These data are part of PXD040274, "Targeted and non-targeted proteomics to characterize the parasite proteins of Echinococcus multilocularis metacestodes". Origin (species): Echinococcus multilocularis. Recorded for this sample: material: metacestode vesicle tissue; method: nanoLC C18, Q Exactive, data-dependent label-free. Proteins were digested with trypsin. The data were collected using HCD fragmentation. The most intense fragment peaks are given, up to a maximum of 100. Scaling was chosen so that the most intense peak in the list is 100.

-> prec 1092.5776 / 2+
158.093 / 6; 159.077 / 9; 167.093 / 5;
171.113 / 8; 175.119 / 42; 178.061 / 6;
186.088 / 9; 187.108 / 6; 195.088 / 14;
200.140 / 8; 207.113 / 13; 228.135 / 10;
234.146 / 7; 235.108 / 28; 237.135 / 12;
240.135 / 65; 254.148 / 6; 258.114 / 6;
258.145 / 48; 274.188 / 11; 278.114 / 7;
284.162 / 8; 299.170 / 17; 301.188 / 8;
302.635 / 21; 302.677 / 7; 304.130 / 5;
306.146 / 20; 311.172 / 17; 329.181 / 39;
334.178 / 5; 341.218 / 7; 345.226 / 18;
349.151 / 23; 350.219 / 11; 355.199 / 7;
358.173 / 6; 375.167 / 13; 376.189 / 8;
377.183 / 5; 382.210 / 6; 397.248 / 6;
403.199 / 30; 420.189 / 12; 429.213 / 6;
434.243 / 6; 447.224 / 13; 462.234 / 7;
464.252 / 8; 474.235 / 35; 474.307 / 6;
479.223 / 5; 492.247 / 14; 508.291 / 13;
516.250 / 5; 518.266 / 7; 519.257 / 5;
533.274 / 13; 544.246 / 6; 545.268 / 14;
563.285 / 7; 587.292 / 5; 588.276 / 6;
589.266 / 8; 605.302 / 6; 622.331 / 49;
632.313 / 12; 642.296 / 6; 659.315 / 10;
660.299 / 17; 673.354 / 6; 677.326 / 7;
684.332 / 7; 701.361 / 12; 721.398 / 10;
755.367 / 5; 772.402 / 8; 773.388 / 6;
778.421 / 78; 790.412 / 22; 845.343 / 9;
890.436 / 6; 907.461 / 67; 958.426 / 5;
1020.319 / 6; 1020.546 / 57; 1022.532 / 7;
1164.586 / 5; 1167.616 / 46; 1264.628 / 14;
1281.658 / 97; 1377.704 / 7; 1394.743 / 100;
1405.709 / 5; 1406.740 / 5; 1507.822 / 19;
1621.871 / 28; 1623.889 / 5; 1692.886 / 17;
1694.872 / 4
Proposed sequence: ASVAYANIINFIEGVNYAVR (99%)
PTMs: none
Precursor error: +1.4 ppm
Intensity explained: 78%
Protein match: Serine/threonine-protein phosphatase 2A activator (EmuJ_000242700, A0A087W1U2)
Location: 18-37
Taxon: Echinococcus multilocularis
Neutral mass: 2183.141 Da
Residues the ladder does not order: A1-S2
Annotated peaks: 158.093: y1-NH3, 159.077: b2, 171.113: int(VA), 175.119: y1, 186.088: int(AN), 187.108: int(SV), 200.140: int(NI-CO), 207.113: int(AY-CO), 228.135: int(NI), 235.108: int(AY), 240.135: b3-H2O, 258.145: b3, 274.188: y2, 278.114: int(NY), 299.170: int(ANI), 301.188: a4, 306.146: int(AYA), 311.172: b4-H2O, 329.181: b4, 334.178: int(VAY), 341.218: int(NII), 345.226: y3, 349.151: int(YAN), 377.183: int(VNY), 420.189: int(AYAN), 447.224: int(FIEG), 462.234: int(YANI), 464.252: a5, 474.235: b5-H2O, 492.247: b5, 508.291: y4, 545.268: b6-H2O, 563.285: b6, 605.302: y5-NH3, 622.331: y5, 659.315: b7-H2O, 660.299: b7-NH3, 677.326: b7, 721.398: y6, 772.402: b8-H2O, 773.388: b8-NH3, 778.421: y7, 790.412: b8, 890.436: y8-NH3, 907.461: y8, 1020.546: y9, 1164.586: b11, 1167.616: y10, 1264.628: y11-NH3, 1281.658: y11, 1377.704: y12-NH3, 1394.743: y12, 1406.740: b13, 1507.822: y13, 1621.871: y14, 1692.886: y15